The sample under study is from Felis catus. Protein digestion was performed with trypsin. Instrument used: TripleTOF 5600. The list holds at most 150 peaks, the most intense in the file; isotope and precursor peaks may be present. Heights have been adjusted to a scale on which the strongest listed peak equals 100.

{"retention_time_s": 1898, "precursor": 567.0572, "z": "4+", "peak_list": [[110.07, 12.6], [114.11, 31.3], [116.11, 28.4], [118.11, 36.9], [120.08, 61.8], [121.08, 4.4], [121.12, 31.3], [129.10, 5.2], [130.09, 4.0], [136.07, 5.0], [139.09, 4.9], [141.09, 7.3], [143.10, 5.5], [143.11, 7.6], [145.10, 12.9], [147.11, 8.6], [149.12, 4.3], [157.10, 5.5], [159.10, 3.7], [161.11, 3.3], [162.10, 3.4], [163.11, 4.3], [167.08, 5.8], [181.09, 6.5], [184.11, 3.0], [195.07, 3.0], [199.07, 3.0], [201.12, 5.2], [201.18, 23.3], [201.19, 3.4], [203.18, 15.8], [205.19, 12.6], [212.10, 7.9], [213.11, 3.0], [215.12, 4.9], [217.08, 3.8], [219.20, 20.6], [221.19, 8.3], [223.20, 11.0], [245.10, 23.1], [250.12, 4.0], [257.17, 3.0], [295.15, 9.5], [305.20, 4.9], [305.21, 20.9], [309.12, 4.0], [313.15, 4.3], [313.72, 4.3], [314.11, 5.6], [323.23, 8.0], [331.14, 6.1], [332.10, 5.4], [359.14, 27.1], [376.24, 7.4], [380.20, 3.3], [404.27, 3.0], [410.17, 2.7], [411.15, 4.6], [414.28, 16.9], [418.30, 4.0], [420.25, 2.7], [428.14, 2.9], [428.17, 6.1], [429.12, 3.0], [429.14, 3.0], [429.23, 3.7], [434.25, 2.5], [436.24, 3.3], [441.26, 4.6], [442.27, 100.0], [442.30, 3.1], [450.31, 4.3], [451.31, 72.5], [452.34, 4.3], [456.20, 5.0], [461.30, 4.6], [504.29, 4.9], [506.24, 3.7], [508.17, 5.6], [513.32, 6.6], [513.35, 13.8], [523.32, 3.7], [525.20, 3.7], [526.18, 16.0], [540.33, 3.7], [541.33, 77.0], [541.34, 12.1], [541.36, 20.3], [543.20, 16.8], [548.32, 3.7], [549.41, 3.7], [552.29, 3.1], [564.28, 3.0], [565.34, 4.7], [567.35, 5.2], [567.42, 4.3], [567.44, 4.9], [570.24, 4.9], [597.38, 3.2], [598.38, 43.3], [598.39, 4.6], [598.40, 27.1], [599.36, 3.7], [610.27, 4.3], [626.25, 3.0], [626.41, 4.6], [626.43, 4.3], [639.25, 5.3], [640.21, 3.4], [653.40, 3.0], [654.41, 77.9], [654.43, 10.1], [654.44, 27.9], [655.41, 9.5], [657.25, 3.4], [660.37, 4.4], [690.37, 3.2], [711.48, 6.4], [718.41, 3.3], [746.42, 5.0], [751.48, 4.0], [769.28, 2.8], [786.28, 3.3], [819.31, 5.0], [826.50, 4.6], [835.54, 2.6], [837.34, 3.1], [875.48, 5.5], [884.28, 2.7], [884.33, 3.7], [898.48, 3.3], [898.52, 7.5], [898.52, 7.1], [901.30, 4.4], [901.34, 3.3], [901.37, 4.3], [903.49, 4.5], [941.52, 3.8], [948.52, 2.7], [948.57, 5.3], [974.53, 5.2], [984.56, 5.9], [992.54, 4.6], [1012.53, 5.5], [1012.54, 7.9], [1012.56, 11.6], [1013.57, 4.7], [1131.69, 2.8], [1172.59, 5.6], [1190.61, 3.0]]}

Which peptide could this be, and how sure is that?
(itraq8)-HVIPM(ox)NPNTDDLFK(itraq8) [very high]

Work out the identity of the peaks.
442.27: b(1) | 451.31: y(1) | 118.11: reporter | 114.11: reporter | 121.12: reporter | 116.11: reporter | 359.14: int(PM(ox)N) | 305.21: tag ion | 414.28: a(1) | 543.20: int(PNTDD) | 513.35: a(2) | 110.07: H immonium | 541.34: b(2) | 1012.56: b(6) | 654.43: b(3) | 898.52: b(5) | 376.24: b(4)^2 | 711.48: y(3) | 984.56: a(6) | 948.57: b(6)-CH4SO | 456.20: int(PM(ox)NP) | 1013.57: b(6)+i | 598.39: y(2) | 826.50: y(4) | 903.49: y(13)-H2O^2 | 313.15: int(PNT) | 626.43: a(3) | 751.48: b(4) | 941.52: y(5)

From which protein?
Plastin-3 (PLS3, A0ABI7VY50), residues 145 to 158.

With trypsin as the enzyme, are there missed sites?
None.

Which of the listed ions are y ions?
y1, y2, y3, y4 and y5.